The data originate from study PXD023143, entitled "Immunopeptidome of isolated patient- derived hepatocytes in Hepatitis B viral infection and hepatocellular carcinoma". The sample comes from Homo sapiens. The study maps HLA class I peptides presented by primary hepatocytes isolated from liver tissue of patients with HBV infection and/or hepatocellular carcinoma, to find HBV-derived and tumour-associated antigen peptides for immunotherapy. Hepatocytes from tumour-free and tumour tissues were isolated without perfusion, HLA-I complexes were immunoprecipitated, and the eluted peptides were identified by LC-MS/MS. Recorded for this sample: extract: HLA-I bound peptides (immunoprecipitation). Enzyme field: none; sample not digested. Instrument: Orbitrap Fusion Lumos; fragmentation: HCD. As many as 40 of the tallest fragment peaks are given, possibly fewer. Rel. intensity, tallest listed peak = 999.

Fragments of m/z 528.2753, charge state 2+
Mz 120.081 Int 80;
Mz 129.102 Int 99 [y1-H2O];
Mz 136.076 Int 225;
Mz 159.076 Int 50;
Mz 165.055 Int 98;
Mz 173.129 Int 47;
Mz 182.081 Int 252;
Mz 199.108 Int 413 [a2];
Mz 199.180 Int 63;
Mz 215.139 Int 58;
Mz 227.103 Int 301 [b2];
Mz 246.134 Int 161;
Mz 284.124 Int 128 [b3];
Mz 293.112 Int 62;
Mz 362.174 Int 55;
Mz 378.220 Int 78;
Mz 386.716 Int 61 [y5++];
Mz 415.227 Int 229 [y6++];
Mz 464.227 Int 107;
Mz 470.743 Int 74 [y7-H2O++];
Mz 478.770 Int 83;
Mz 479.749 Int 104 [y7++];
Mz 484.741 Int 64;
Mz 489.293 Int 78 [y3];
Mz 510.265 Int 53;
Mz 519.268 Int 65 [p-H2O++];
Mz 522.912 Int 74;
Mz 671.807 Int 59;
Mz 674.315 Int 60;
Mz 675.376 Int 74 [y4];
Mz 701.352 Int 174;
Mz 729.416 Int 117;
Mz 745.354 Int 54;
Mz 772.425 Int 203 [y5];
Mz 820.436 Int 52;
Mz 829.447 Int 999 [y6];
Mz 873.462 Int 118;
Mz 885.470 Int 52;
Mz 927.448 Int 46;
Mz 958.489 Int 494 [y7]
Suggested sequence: PEGPWWRK
Est. probability: 99%
Mods: none
Molecular formula: C51H70N14O11
Monoisotopic mass: 1054.5348 Da
Cleavages seen: 5 of 7